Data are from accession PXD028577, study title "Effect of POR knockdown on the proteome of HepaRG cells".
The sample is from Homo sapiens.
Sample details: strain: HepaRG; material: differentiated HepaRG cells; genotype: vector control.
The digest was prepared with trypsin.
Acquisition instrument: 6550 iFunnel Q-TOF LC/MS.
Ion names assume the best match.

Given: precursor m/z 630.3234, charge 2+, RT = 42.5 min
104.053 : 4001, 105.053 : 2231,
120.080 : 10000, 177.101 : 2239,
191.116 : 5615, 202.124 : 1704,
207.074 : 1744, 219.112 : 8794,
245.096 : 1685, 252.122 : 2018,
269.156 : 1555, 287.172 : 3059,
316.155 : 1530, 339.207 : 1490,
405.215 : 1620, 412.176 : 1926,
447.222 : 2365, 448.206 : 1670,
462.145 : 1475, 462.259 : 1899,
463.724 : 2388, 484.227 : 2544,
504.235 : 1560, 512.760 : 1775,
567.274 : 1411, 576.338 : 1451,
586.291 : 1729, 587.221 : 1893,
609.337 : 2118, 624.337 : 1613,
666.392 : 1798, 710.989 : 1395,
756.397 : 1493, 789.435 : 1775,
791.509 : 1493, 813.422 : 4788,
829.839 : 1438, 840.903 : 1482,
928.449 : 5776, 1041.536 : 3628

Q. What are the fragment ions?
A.
mz,ion
462.259,y4
609.337,y5
756.397,y6
813.422,y7
928.449,y8
1041.536,y9
219.112,b2
447.222,b4
512.760,y9-NH3(2+)
191.116,a2
120.080,immonium F

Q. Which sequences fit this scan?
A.
#1 FALDGFFSSIR (confidence 99%)

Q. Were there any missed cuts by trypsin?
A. No.

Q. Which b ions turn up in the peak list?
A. b2 and b4.

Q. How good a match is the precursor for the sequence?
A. The calculated m/z equals 630.3246; accordingly, the error equals -1.9 ppm.